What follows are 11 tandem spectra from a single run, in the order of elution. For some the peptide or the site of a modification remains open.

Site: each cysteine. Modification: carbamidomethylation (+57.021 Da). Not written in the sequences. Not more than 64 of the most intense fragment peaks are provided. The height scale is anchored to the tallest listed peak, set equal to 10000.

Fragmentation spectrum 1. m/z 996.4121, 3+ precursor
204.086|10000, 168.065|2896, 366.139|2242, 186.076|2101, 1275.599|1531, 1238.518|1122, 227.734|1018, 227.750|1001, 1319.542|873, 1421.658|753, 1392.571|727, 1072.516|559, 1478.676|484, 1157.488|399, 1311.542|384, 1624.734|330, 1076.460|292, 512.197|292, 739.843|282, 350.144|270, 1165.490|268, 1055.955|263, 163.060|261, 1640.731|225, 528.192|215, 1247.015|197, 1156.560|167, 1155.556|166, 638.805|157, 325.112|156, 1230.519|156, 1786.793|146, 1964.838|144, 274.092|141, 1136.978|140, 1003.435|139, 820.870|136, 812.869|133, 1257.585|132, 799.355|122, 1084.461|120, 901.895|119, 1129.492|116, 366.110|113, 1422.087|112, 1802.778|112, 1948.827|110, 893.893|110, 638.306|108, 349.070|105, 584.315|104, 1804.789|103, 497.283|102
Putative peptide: TLNCSGGHVK, glycosylated (about 1915 Da of glycan, composition uncertain)
Est. probability: 90%
Neutral mass: 2986.214 Da
Matched peaks:
204.086|10000 HexNAc, 168.065|2896 HexNAc-2H2O, 366.139|2242 HexHexNAc, 186.076|2101 HexNAc-H2O, 1275.599|1531 Y1, 1238.518|1122 ?, 227.734|1018 ?, 227.750|1001 ?, 1319.542|873 ?, 1421.658|753 Y1+Fuc, 1392.571|727 ?, 1072.516|559 Y0, 1478.676|484 Y2, 1157.488|399 ?, 1311.542|384 ?, 1624.734|330 Y2+Fuc, 1076.460|292 ?, 512.197|292 HexHexNAcFuc, 739.843|282 Y2²⁺, 350.144|270 ?, 1165.490|268 ?, 1055.955|263 ?, 163.060|261 ?, 1640.731|225 Y3, 528.192|215 Hex2HexNAc, 1247.015|197 ?, 1156.560|167 ?, 1155.556|166 ?, 638.805|157 Y1²⁺ M+1, 325.112|156 ?, 1230.519|156 ?, 1786.793|146 ?, 1964.838|144 Y5, 274.092|141 ?, 1136.978|140 ?, 1003.435|139 ?, 820.870|136 Y3²⁺, 812.869|133 Y2+Fuc²⁺, 1257.585|132 ?, 799.355|122 ?, 1084.461|120 ?, 901.895|119 Y4²⁺, 1129.492|116 ?, 366.110|113 ?, 1422.087|112 ?, 1802.778|112 Y4, 1948.827|110 ?, 893.893|110 ?, 638.306|108 Y1²⁺, 349.070|105 ?, 584.315|104 y6, 1804.789|103 ?, 497.283|102 y5

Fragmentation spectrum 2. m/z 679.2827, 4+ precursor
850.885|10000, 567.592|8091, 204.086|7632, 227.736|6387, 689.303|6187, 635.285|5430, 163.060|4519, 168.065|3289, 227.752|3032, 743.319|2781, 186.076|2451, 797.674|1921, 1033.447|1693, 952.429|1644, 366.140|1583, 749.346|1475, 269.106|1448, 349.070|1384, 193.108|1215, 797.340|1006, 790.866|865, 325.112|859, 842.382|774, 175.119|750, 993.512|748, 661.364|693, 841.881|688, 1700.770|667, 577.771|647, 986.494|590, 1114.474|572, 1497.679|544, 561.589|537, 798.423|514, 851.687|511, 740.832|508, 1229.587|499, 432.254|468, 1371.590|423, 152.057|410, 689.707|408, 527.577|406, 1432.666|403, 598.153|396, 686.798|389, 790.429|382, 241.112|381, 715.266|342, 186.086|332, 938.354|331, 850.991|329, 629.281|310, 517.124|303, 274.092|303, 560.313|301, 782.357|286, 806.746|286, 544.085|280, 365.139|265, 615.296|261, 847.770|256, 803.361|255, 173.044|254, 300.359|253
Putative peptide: HMN(+1216.42)ETSHTQGSLR
Est. probability: 90%
PTMs: an N-glycan of composition HexNAc2Hex5 on N3
Precursor error: -0.1 ppm
Share of listed intensity explained: 68%
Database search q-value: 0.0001
Neutral mass: 2713.102 Da
Matched peaks:
850.885|10000 Y1²⁺, 567.592|8091 Y1³⁺, 204.086|7632 HexNAc, 227.736|6387 ?, 689.303|6187 Y3³⁺, 635.285|5430 Y2³⁺, 163.060|4519 ?, 168.065|3289 HexNAc-2H2O, 227.752|3032 ?, 743.319|2781 Y4³⁺, 186.076|2451 HexNAc-H2O, 797.674|1921 Y5³⁺ M+1, 1033.447|1693 Y3²⁺, 952.429|1644 Y2²⁺, 366.140|1583 HexHexNAc, 749.346|1475 Y0²⁺, 269.106|1448 b2, 349.070|1384 ?, 193.108|1215 ?, 797.340|1006 Y5³⁺, 790.866|865 ?, 325.112|859 ?, 842.382|774 ?, 175.119|750 y1, 993.512|748 ?, 661.364|693 y6, 841.881|688 ?, 1700.770|667 Y1, 577.771|647 ?, 986.494|590 y9, 1114.474|572 Y4²⁺, 1497.679|544 Y0, 561.589|537 ?, 798.423|514 y7, 851.687|511 ?, 740.832|508 ?, 1229.587|499 y11, 432.254|468 y4, 1371.590|423 ?, 152.057|410 ?, 689.707|408 ?, 527.577|406 ?, 1432.666|403 ?, 598.153|396 ?, 686.798|389 ?, 790.429|382 ?, 241.112|381 a2, 715.266|342 ?, 186.086|332 int. QG, 938.354|331 ?, 850.991|329 ?, 629.281|310 ?, 517.124|303 ?, 274.092|303 ?, 560.313|301 y5, 782.357|286 ?, 806.746|286 ?, 544.085|280 ?, 365.139|265 b3-H2O, 615.296|261 y11²⁺, 847.770|256 ?, 803.361|255 ?, 173.044|254 ?, 300.359|253 ?

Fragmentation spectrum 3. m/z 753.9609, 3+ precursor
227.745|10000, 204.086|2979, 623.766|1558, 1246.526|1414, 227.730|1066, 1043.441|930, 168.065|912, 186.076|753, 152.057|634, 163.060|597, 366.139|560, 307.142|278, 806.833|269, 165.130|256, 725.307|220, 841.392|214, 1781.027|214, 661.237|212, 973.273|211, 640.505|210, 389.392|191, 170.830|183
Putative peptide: SDN(+1216.42)GSYICK
Est. probability: 90%
PTMs: an N-glycan of composition HexNAc2Hex5 on N3
Precursor error: -0.4 ppm
Share of listed intensity explained: 41%
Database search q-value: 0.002
Neutral mass: 2258.861 Da
Matched peaks:
227.745|10000 ?, 204.086|2979 HexNAc, 623.766|1558 Y1²⁺, 1246.526|1414 Y1, 227.730|1066 ?, 1043.441|930 Y0, 168.065|912 HexNAc-2H2O, 186.076|753 HexNAc-H2O, 152.057|634 ?, 163.060|597 ?, 366.139|560 HexHexNAc, 307.142|278 y2, 806.833|269 ?, 165.130|256 ?, 725.307|220 Y2²⁺, 841.392|214 y7, 1781.027|214 ?, 661.237|212 ?, 973.273|211 ?, 640.505|210 ?, 389.392|191 ?, 170.830|183 ?

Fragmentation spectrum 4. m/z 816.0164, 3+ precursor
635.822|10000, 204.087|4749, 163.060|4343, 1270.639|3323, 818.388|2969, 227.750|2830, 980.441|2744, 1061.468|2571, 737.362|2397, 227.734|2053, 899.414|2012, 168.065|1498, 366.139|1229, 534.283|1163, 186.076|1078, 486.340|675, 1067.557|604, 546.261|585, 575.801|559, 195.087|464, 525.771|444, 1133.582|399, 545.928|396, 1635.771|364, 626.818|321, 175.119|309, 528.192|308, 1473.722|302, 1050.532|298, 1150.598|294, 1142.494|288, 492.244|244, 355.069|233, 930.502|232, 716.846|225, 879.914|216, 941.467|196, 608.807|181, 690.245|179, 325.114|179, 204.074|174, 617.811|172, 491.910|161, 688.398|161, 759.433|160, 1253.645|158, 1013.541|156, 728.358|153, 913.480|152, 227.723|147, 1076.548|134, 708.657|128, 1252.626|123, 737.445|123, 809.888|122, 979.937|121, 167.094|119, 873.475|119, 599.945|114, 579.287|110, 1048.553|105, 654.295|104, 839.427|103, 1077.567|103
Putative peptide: HGN(+1378.48)ASDVVLR
Est. probability: 90%
PTMs: an N-glycan of composition HexNAc2Hex6 on N3
Precursor error: -0.1 ppm
Share of listed intensity explained: 68%
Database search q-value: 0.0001
Neutral mass: 2445.027 Da
Matched peaks:
635.822|10000 Y1²⁺, 204.087|4749 HexNAc, 163.060|4343 ?, 1270.639|3323 Y1, 818.388|2969 Y3²⁺, 227.750|2830 ?, 980.441|2744 Y5²⁺, 1061.468|2571 ?, 737.362|2397 Y2²⁺, 227.734|2053 ?, 899.414|2012 Y4²⁺, 168.065|1498 HexNAc-2H2O, 366.139|1229 HexHexNAc, 534.283|1163 Y0²⁺, 186.076|1078 HexNAc-H2O, 486.340|675 y4, 1067.557|604 Y0, 546.261|585 Y3³⁺ M+1, 575.801|559 ?, 195.087|464 b2, 525.771|444 ?, 1133.582|399 ?, 545.928|396 Y3³⁺, 1635.771|364 Y3, 626.818|321 ?, 175.119|309 y1, 528.192|308 Hex2HexNAc, 1473.722|302 Y2, 1050.532|298 ?, 1150.598|294 ?, 1142.494|288 ?, 492.244|244 Y2³⁺ M+1, 355.069|233 ?, 930.502|232 y9, 716.846|225 ?, 879.914|216 ?, 941.467|196 ?, 608.807|181 ?, 690.245|179 ?, 325.114|179 ?, 204.074|174 ?, 617.811|172 ?, 491.910|161 Y2³⁺, 688.398|161 y6, 759.433|160 y7, 1253.645|158 ?, 1013.541|156 ?, 728.358|153 ?, 913.480|152 y9-NH3, 227.723|147 ?, 1076.548|134 ?, 708.657|128 ?, 1252.626|123 ?, 737.445|123 ?, 809.888|122 ?, 979.937|121 ?, 167.094|119 a2, 873.475|119 y8, 599.945|114 Y4³⁺, 579.287|110 ?, 1048.553|105 ?, 654.295|104 ?, 839.427|103 ?, 1077.567|103 ?

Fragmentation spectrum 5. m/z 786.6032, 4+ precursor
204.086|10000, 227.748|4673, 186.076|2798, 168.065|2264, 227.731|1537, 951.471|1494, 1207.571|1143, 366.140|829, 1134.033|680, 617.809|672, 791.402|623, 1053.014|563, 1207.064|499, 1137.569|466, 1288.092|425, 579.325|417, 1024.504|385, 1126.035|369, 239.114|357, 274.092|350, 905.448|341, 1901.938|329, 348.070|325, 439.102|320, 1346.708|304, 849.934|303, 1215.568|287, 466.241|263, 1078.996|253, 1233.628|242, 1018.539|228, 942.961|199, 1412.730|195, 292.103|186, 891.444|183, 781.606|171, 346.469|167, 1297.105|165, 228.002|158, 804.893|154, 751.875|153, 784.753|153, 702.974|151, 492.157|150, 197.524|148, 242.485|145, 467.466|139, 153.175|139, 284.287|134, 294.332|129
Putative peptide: THNLTNLNPDLQYR, glycosylated (about 1445 Da of glycan, composition uncertain)
Est. probability: 90%
Neutral mass: 3142.384 Da
Matched peaks:
204.086|10000 HexNAc, 227.748|4673 ?, 186.076|2798 HexNAc-H2O, 168.065|2264 HexNAc-2H2O, 227.731|1537 ?, 951.471|1494 Y1²⁺, 1207.571|1143 ?, 366.140|829 HexHexNAc, 1134.033|680 Y3²⁺, 617.809|672 ?, 791.402|623 y6, 1053.014|563 Y2²⁺, 1207.064|499 ?, 1137.569|466 ?, 1288.092|425 ?, 579.325|417 y4, 1024.504|385 Y1+Fuc²⁺, 1126.035|369 Y2+Fuc²⁺, 239.114|357 b2, 274.092|350 ?, 905.448|341 y7, 1901.938|329 Y1, 348.070|325 ?, 439.102|320 ?, 1346.708|304 y11, 849.934|303 Y0²⁺, 1215.568|287 ?, 466.241|263 b4, 1078.996|253 ?, 1233.628|242 b11, 1018.539|228 y8, 942.961|199 ?, 1412.730|195 ?, 292.103|186 ?, 891.444|183 b8-NH3, 781.606|171 ?, 346.469|167 ?, 1297.105|165 ?, 228.002|158 ?, 804.893|154 ?, 751.875|153 ?, 784.753|153 ?, 702.974|151 ?, 492.157|150 ?, 197.524|148 ?, 242.485|145 ?, 467.466|139 ?, 153.175|139 ?, 284.287|134 ?, 294.332|129 ?

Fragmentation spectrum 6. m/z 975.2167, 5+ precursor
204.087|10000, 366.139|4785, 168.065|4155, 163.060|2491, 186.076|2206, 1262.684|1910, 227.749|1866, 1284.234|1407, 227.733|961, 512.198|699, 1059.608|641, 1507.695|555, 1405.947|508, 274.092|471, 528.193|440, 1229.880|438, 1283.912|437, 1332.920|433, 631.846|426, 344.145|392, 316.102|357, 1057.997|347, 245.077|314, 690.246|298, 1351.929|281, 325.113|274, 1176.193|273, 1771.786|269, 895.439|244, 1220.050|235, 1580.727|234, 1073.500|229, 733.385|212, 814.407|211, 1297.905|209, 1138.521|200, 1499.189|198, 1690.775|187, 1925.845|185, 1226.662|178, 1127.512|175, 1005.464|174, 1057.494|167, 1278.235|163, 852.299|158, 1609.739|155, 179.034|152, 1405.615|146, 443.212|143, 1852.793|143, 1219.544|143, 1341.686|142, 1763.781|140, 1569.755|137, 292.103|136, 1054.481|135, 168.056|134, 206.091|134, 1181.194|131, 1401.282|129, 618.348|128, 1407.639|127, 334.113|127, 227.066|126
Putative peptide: no peptide assigned
Neutral mass: 4871.047 Da

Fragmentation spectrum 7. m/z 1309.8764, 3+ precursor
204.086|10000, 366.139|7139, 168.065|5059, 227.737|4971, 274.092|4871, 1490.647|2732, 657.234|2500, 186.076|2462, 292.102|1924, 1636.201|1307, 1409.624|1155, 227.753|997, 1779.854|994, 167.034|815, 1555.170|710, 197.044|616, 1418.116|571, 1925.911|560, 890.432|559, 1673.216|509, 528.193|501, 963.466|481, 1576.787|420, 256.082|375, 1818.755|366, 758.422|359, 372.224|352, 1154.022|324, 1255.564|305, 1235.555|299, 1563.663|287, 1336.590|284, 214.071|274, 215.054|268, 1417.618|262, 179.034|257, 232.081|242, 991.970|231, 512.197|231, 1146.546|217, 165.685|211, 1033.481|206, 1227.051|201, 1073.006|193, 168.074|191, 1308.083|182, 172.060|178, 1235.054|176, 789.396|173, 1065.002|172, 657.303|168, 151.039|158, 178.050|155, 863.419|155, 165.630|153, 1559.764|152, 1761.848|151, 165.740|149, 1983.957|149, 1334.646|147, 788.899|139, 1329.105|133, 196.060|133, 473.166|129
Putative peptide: KN(+2350.83)STLCDLCIGPAK
Est. probability: 90%
PTMs: an N-glycan of composition HexNAc4Hex5Fuc1NeuAc2 on N2
Precursor error: +0.5 ppm
Share of listed intensity explained: 67%
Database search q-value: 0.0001
Neutral mass: 3926.607 Da
Matched peaks:
204.086|10000 HexNAc, 366.139|7139 HexHexNAc, 168.065|5059 HexNAc-2H2O, 227.737|4971 ?, 274.092|4871 NeuAc-H2O, 1490.647|2732 ?, 657.234|2500 HexHexNAcNeuAc, 186.076|2462 HexNAc-H2O, 292.102|1924 NeuAc, 1636.201|1307 ?, 1409.624|1155 ?, 227.753|997 ?, 1779.854|994 Y1, 167.034|815 ?, 1555.170|710 ?, 197.044|616 ?, 1418.116|571 ?, 1925.911|560 Y1+Fuc, 890.432|559 Y1²⁺, 1673.216|509 ?, 528.193|501 Hex2HexNAc, 963.466|481 Y1+Fuc²⁺, 1576.787|420 Y0, 256.082|375 ?, 1818.755|366 ?, 758.422|359 y7, 372.224|352 y4, 1154.022|324 Y4²⁺, 1255.564|305 ?, 1235.555|299 Y5²⁺ M+1, 1563.663|287 ?, 1336.590|284 ?, 214.071|274 ?, 215.054|268 ?, 1417.618|262 ?, 179.034|257 ?, 232.081|242 ?, 991.970|231 Y2²⁺, 512.197|231 HexHexNAcFuc, 1146.546|217 ?, 165.685|211 ?, 1033.481|206 y9, 1227.051|201 ?, 1073.006|193 Y3²⁺, 168.074|191 ?, 1308.083|182 ?, 172.060|178 ?, 1235.054|176 Y5²⁺, 789.396|173 Y0²⁺ M+1, 1065.002|172 Y2+Fuc²⁺, 657.303|168 ?, 151.039|158 ?, 178.050|155 ?, 863.419|155 ?, 165.630|153 ?, 1559.764|152 ?, 1761.848|151 ?, 165.740|149 ?, 1983.957|149 ?, 1334.646|147 y12, 788.899|139 Y0²⁺, 1329.105|133 ?, 196.060|133 ?, 473.166|129 ?

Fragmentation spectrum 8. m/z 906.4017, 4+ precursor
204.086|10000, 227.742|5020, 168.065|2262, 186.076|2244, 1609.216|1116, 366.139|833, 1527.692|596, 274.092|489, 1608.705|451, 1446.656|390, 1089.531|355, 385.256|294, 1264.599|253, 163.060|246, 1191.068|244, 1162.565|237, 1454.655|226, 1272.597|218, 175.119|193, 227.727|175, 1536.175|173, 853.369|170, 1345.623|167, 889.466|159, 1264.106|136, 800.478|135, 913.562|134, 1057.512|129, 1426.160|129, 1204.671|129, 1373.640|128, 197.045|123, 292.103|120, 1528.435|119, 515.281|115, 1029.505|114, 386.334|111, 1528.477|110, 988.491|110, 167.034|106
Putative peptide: GEGNETNNMVITWKPLR with an N-glycan of about 1664 Da, composition not settled
Est. probability: 90%
Neutral mass: 3621.578 Da
Matched peaks:
204.086|10000 HexNAc, 227.742|5020 ?, 168.065|2262 HexNAc-2H2O, 186.076|2244 HexNAc-H2O, 1609.216|1116 ?, 366.139|833 HexHexNAc, 1527.692|596 ?, 274.092|489 ?, 1608.705|451 ?, 1446.656|390 ?, 1089.531|355 ?, 385.256|294 y3, 1264.599|253 Y3²⁺ M+1, 163.060|246 ?, 1191.068|244 ?, 1162.565|237 ?, 1454.655|226 ?, 1272.597|218 ?, 175.119|193 y1, 227.727|175 ?, 1536.175|173 ?, 853.369|170 ?, 1345.623|167 ?, 889.466|159 ?, 1264.106|136 Y3²⁺, 800.478|135 y6, 913.562|134 y7, 1057.512|129 ?, 1426.160|129 Y5²⁺, 1204.671|129 ?, 1373.640|128 ?, 197.045|123 ?, 292.103|120 ?, 1528.435|119 ?, 515.281|115 ?, 1029.505|114 ?, 386.334|111 ?, 1528.477|110 ?, 988.491|110 ?, 167.034|106 ?

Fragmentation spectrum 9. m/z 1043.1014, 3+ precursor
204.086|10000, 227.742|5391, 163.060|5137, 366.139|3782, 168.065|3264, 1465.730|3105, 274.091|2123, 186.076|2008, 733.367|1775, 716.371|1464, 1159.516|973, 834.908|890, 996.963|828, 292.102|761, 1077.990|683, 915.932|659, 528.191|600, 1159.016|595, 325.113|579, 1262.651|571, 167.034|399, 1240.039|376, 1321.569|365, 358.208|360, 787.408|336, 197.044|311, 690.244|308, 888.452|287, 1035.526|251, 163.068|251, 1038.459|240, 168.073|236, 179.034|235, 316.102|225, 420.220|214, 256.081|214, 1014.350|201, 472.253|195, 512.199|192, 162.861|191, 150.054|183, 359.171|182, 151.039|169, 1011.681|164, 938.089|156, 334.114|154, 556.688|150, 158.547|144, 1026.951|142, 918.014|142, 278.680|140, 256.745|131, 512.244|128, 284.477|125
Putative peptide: INFTAPFNPNK plus an N-glycan near 1865 Da; its composition is open
Est. probability: 90%
Neutral mass: 3126.282 Da
Matched peaks:
204.086|10000 HexNAc, 227.742|5391 ?, 163.060|5137 ?, 366.139|3782 HexHexNAc, 168.065|3264 HexNAc-2H2O, 1465.730|3105 Y1, 274.091|2123 ?, 186.076|2008 HexNAc-H2O, 733.367|1775 Y1²⁺, 716.371|1464 y6, 1159.516|973 ?, 834.908|890 Y2²⁺, 996.963|828 Y4²⁺, 292.102|761 ?, 1077.990|683 Y5²⁺, 915.932|659 Y3²⁺, 528.191|600 Hex2HexNAc, 1159.016|595 ?, 325.113|579 ?, 1262.651|571 Y0, 167.034|399 ?, 1240.039|376 ?, 1321.569|365 ?, 358.208|360 y3, 787.408|336 y7, 197.044|311 ?, 690.244|308 ?, 888.452|287 y8, 1035.526|251 y9, 163.068|251 ?, 1038.459|240 ?, 168.073|236 ?, 179.034|235 ?, 316.102|225 ?, 420.220|214 ?, 256.081|214 ?, 1014.350|201 ?, 472.253|195 y4, 512.199|192 ?, 162.861|191 ?, 150.054|183 ?, 359.171|182 int. PFN, 151.039|169 ?, 1011.681|164 ?, 938.089|156 ?, 334.114|154 ?, 556.688|150 ?, 158.547|144 ?, 1026.951|142 ?, 918.014|142 ?, 278.680|140 ?, 256.745|131 ?, 512.244|128 ?, 284.477|125 ?

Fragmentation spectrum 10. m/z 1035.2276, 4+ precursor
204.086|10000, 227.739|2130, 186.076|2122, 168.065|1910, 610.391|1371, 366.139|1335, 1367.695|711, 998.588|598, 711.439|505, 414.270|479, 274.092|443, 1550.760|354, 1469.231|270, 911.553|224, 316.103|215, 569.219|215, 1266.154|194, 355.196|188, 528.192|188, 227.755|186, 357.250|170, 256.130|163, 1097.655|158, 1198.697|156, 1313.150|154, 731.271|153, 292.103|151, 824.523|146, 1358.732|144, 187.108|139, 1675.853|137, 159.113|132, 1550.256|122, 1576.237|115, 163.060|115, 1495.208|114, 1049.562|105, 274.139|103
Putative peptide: SVSVAAGDSATLNCTVSSLTPVGPIK with an N-glycan of about 1607 Da, composition not settled
Est. probability: 90%
Neutral mass: 4136.881 Da
Matched peaks:
204.086|10000 HexNAc, 227.739|2130 ?, 186.076|2122 HexNAc-H2O, 168.065|1910 HexNAc-2H2O, 610.391|1371 y6, 366.139|1335 HexHexNAc, 1367.695|711 Y1²⁺, 998.588|598 y10, 711.439|505 y7, 414.270|479 y4, 274.092|443 ?, 1550.760|354 Y3²⁺ M+1, 1469.231|270 Y2²⁺, 911.553|224 y9, 316.103|215 ?, 569.219|215 ?, 1266.154|194 Y0²⁺, 355.196|188 b4-H2O, 528.192|188 Hex2HexNAc, 227.755|186 ?, 357.250|170 y3, 256.130|163 b3-H2O, 1097.655|158 y11, 1198.697|156 y12, 1313.150|154 ?, 731.271|153 ?, 292.103|151 ?, 824.523|146 y8, 1358.732|144 y13, 187.108|139 b2, 1675.853|137 ?, 159.113|132 a2, 1550.256|122 Y3²⁺, 1576.237|115 ?, 163.060|115 ?, 1495.208|114 ?, 1049.562|105 ?, 274.139|103 b3

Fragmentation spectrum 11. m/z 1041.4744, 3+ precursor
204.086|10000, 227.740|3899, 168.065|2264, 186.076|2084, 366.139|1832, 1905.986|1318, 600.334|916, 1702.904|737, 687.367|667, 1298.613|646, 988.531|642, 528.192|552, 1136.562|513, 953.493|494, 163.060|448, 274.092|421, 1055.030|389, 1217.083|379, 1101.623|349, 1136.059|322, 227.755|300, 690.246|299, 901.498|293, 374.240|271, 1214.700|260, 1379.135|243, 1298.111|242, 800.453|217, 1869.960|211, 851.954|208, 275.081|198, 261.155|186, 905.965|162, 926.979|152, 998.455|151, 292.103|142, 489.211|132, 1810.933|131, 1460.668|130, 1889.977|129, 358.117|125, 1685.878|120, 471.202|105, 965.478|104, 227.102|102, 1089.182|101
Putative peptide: NCTLLLSTLSPELGGK carrying about 1420 Da of N-glycan of unsettled composition
Est. probability: 90%
Neutral mass: 3121.401 Da
Matched peaks:
204.086|10000 HexNAc, 227.740|3899 ?, 168.065|2264 HexNAc-2H2O, 186.076|2084 HexNAc-H2O, 366.139|1832 HexHexNAc, 1905.986|1318 Y1, 600.334|916 y6, 1702.904|737 Y0, 687.367|667 y7, 1298.613|646 Y5²⁺ M+1, 988.531|642 y10, 528.192|552 Hex2HexNAc, 1136.562|513 Y3²⁺ M+1, 953.493|494 Y1²⁺, 163.060|448 ?, 274.092|421 ?, 1055.030|389 Y2²⁺, 1217.083|379 Y4²⁺, 1101.623|349 y11, 1136.059|322 Y3²⁺, 227.755|300 ?, 690.246|299 ?, 901.498|293 y9, 374.240|271 y4, 1214.700|260 y12, 1379.135|243 ?, 1298.111|242 Y5²⁺, 800.453|217 y8, 1869.960|211 ?, 851.954|208 Y0²⁺, 275.081|198 b2, 261.155|186 y3, 905.965|162 ?, 926.979|152 ?, 998.455|151 ?, 292.103|142 ?, 489.211|132 b4, 1810.933|131 ?, 1460.668|130 ?, 1889.977|129 ?, 358.117|125 b3-H2O, 1685.878|120 ?, 471.202|105 b4-H2O, 965.478|104 ?, 227.102|102 int. PE, 1089.182|101 ?

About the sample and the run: Protease: trypsin. Fragmentation used: HCD.